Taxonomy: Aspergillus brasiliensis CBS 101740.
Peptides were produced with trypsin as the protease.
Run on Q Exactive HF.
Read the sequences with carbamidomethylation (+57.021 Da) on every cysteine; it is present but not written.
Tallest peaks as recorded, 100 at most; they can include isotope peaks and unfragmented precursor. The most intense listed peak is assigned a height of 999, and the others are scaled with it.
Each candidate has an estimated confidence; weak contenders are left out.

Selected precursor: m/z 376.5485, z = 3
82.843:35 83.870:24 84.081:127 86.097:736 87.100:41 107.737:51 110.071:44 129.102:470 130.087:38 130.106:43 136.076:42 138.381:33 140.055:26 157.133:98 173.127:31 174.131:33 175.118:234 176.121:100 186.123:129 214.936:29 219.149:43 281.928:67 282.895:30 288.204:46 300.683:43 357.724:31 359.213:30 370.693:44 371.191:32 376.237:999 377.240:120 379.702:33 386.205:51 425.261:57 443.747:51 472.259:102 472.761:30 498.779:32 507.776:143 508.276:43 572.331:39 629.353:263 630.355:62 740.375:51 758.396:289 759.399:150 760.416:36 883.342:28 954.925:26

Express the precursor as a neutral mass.
Result 1126.624 Da; calc: (m/z − 1.00728) × 3.

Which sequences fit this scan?
IAGKEGFHLR, probability 0.99

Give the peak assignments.
| m/z | ion |
|---|---|
| 84.081 | immonium K-17 |
| 86.097 | immonium L/I |
| 87.100 | immonium L/I M+1 |
| 110.071 | immonium H |
| 157.133 | a2 |
| 175.118 | y1 |
| 186.123 | int. GK |
| 288.204 | y2 |
| 370.693 | y6-18(2+) |
| 371.191 | y6-18(2+) M+1 |
| 379.702 | y6(2+) |
| 386.205 | int. AGKE |
| 425.261 | y3 |
| 443.747 | y7(2+) |
| 472.259 | y8(2+) |
| 472.761 | y8(2+) M+1 |
| 498.779 | y9-18(2+) |
| 507.776 | y9(2+) |
| 508.276 | y9(2+) M+1 |
| 572.331 | y4 |
| 629.353 | y5 |
| 630.355 | y5 M+1 |
| 740.375 | y6-18 |
| 758.396 | y6 |
| 759.399 | y6 M+1 |

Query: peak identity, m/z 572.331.
For m/z 572.331, the assignment is y4: the last 4 residues (FHLR), charge 1+.

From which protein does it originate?
Uncharacterized protein (ASPBRDRAFT_200615, A0A1L9U5S6), residues 114 to 123; number of other genes with the same peptide: 1.

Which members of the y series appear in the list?
y1, y2, y3, y4, y5, y6, y7, y8 and y9.

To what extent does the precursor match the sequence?
By calculation the m/z is 376.5489, which means an error of -0.9 ppm.